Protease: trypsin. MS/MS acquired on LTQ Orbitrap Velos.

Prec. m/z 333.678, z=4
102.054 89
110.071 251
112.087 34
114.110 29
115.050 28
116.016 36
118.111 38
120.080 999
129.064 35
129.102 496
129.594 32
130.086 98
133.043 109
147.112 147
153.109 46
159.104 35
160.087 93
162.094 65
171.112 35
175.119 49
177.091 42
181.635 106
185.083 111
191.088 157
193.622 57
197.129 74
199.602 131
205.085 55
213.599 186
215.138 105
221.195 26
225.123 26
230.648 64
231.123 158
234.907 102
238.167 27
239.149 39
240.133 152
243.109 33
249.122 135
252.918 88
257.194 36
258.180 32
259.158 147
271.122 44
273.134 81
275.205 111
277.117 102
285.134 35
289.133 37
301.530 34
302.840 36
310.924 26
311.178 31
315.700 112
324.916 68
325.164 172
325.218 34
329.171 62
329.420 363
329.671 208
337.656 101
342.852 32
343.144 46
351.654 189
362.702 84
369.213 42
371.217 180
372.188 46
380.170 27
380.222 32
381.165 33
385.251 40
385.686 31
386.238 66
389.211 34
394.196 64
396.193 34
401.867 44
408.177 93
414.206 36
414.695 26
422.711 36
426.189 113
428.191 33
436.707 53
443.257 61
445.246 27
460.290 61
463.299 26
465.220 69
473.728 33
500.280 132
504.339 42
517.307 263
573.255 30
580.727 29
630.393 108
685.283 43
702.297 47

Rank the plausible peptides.
C[+57.0215]KHFELGGQKK
Confidence: almost certain, 99%

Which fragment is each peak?
147.112 y_1, 275.205 y_2, 460.290 y_4, 230.648 y_4^2, 517.307 y_5, 259.158 y_5^2, 630.393 y_6, 315.700 y_6^2, 380.222 y_7^2, 302.840 y_8^3, 289.133 b_2, 426.189 b_3, 213.599 b_3^2, 573.255 b_4, 702.297 b_5, 351.654 b_5^2, 436.707 b_7^2, 465.220 b_8^2, 129.102 y_1-18, 130.086 y_1-17, 258.180 y_2-17, 129.594 y_2-17^2, 386.238 y_3-17, 193.622 y_3-17^2, 443.257 y_4-17, 500.280 y_5-17, 371.217 y_7-18^2, 445.246 y_8-17^2, 271.122 b_2-18, 408.177 b_3-18, 205.085 b_3-17^2, 685.283 b_5-17, 343.144 b_5-17^2, 428.191 b_7-17^2, 133.043 a_1, 329.171 precursor-18^4, 329.420 precursor-17^4, 115.050 int(GG), 171.112 int(LG), 243.109 int(GGQ), 249.122 int(FE-28), 277.117 int(FE), 285.134 int(HF), 102.054 immonium E, 110.071 immonium H, 120.080 immonium F, 329.671 precursor-17^4 isotope